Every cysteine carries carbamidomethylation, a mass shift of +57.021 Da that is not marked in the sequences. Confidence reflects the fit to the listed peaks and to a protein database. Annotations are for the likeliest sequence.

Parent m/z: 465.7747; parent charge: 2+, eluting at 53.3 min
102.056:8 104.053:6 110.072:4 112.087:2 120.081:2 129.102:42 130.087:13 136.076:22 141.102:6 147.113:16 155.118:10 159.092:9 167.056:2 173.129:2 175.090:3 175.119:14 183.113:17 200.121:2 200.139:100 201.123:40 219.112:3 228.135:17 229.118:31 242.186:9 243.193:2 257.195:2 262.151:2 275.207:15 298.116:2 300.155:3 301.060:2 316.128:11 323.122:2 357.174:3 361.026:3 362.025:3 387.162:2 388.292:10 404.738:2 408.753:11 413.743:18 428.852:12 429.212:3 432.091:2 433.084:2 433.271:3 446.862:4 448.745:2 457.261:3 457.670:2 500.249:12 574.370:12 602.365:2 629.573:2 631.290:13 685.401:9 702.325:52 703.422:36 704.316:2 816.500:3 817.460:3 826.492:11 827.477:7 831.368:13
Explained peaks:
- 147.113: y_1 +K
- 275.207: y_2 +K
- 388.292: y_3 +L
- 574.370: y_4 +W
- 703.422: y_5 +E
- 816.500: y_6 +I
- 408.753: y_6++
- 228.135: b_2 +NI
- 357.174: b_3 +E
- 129.102: y_1-H2O
- 130.087: y_1-NH3
- 257.195: y_2-H2O
- 685.401: y_5-H2O
- 200.139: a_2
- 457.261: prec-NH3++
- 429.212: internal IEW
- 102.056: Imm-E
- 159.092: Imm-W
Call: NIEWLKK [confident]
Modifications: none
Elemental formula: C44H71N11O11
Monoisotopic mass: 929.5335 Da
Error: +1.5 ppm
Intensity explained: 46%
Backbone bonds with an ion: 6 of 6
Species: Mus musculus
Observed mass: 929.535 Da
Order not fixed by the main ion series: none

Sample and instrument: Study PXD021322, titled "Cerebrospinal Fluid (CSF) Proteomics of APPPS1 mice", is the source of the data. The origin of the sample is Mus musculus. Conditions of this sample: material: cerebrospinal fluid; time: adult. Digestion protease: trypsin. Fragmentation by HCD; spectra measured on Q Exactive.